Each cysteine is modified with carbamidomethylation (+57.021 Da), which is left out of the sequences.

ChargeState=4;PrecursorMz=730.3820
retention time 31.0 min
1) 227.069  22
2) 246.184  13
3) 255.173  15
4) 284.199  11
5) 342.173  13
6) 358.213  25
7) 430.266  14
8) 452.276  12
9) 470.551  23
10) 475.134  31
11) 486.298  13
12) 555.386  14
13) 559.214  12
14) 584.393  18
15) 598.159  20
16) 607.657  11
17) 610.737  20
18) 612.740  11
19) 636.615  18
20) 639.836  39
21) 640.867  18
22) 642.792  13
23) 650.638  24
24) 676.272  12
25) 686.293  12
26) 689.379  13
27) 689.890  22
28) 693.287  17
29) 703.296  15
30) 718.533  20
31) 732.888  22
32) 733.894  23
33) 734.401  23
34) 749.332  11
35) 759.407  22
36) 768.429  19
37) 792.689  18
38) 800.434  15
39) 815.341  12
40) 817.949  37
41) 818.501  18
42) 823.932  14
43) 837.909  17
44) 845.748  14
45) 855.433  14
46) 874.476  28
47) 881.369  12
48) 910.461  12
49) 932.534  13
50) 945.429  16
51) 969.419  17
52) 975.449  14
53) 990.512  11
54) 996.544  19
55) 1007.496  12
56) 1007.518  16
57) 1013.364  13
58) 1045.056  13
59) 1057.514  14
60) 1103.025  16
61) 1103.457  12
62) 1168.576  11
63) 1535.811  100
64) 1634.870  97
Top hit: AAITLIDDDENIVASVSLALESHGHTVK (0.90)
Modified residues: none
Elemental formula: C126H208N34O45
Bonds covered: 10 of 27
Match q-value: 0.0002
Neutral mass: 2917.499 Da
Order not shown by the fragments: A1-I6, D7-E10, S17-A19, L20-T26, V27-K28
Assignments:
1) 227.069  22 unassigned
2) 246.184  13 y2
3) 255.173  15 unassigned
4) 284.199  11 unassigned
5) 342.173  13 unassigned
6) 358.213  25 unassigned
7) 430.266  14 unassigned
8) 452.276  12 unassigned
9) 470.551  23 unassigned
10) 475.134  31 unassigned
11) 486.298  13 unassigned
12) 555.386  14 unassigned
13) 559.214  12 unassigned
14) 584.393  18 unassigned
15) 598.159  20 unassigned
16) 607.657  11 unassigned
17) 610.737  20 unassigned
18) 612.740  11 unassigned
19) 636.615  18 unassigned
20) 639.836  39 y12^2+
21) 640.867  18 unassigned
22) 642.792  13 unassigned
23) 650.638  24 unassigned
24) 676.272  12 unassigned
25) 686.293  12 unassigned
26) 689.379  13 y13^2+
27) 689.890  22 unassigned
28) 693.287  17 unassigned
29) 703.296  15 unassigned
30) 718.533  20 unassigned
31) 732.888  22 y14^2+
32) 733.894  23 unassigned
33) 734.401  23 unassigned
34) 749.332  11 unassigned
35) 759.407  22 y15-H2O^2+
36) 768.429  19 unassigned
37) 792.689  18 unassigned
38) 800.434  15 unassigned
39) 815.341  12 unassigned
40) 817.949  37 y16^2+
41) 818.501  18 unassigned
42) 823.932  14 unassigned
43) 837.909  17 unassigned
44) 845.748  14 unassigned
45) 855.433  14 unassigned
46) 874.476  28 y17^2+
47) 881.369  12 unassigned
48) 910.461  12 b9-H2O
49) 932.534  13 unassigned
50) 945.429  16 unassigned
51) 969.419  17 unassigned
52) 975.449  14 unassigned
53) 990.512  11 y9-NH3
54) 996.544  19 unassigned
55) 1007.496  12 unassigned
56) 1007.518  16 y9
57) 1013.364  13 unassigned
58) 1045.056  13 unassigned
59) 1057.514  14 b10
60) 1103.025  16 unassigned
61) 1103.457  12 unassigned
62) 1168.576  11 y22^2+
63) 1535.811  100 y15
64) 1634.870  97 y16

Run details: Sample organism: Caulobacter vibrioides. Conditions of this sample: material: whole cells (total protein fraction). Proteolytic enzyme: trypsin. Data acquired on timsTOF Pro.